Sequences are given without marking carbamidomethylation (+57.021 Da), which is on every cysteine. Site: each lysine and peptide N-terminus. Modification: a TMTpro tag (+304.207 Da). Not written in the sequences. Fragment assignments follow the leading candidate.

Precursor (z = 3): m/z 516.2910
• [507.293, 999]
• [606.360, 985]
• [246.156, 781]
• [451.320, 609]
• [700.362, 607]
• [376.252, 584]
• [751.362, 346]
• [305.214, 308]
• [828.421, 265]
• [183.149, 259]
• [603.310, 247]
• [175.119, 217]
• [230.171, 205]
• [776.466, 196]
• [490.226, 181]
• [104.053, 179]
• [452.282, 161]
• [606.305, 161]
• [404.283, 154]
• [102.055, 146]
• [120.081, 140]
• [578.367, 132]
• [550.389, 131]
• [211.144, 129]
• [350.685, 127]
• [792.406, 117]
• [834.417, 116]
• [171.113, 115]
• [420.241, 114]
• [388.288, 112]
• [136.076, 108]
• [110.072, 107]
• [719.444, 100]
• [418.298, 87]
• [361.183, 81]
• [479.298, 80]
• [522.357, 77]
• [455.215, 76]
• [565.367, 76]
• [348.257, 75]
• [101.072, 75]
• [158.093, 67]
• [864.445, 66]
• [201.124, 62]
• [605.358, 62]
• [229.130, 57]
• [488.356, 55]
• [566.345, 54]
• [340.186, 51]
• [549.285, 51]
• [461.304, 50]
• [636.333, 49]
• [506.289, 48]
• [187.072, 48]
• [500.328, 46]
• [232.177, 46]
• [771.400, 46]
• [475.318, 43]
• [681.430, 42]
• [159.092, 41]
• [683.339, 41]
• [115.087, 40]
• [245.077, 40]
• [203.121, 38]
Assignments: 102.055 imm. E; 104.053 imm. M; 158.093 y_1-NH3; 171.113 LG internal; 175.119 y_1; 183.149 PL-CO internal; 187.072 DA internal; 211.144 PL internal; 229.130 y_2-NH3; 245.077 ED internal; 246.156 y_2; 305.214 whole tag; 340.186 PLE internal; 348.257 a_1; 350.685 y_6^2+; 361.183 y_3; 376.252 b_1; 455.215 PLED internal; 479.298 a_2; 490.226 y_4; 507.293 b_2; 578.367 a_3; 603.310 y_5; 606.360 b_3; 683.339 y_6-NH3; 700.362 y_6; 719.444 b_4; 771.400 y_7; 776.466 b_5; 828.421 y_8
Top candidate: AMVLGAPLEDAR
Probability correct: 99%
Mods: only the fixed ones
Elemental formula: C61[13C]7H116N16[15N]2O20S
Error: +0.1 ppm
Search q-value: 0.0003
Protein: SH3 domain-containing protein 2 (SH3P2, Q8VWF1)
Taxon: Arabidopsis thaliana
Precursor neutral mass: 1545.851 Da
Order not shown by the fragments: none

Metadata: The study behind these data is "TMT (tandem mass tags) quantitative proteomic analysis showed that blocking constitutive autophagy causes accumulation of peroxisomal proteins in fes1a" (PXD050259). The sample derives from Arabidopsis thaliana. The sample: material: seedlings; medium: MS solid medium. Digestion of the proteins employed trypsin. Peptides were fragmented with HCD and the spectra were recorded on Q Exactive HF.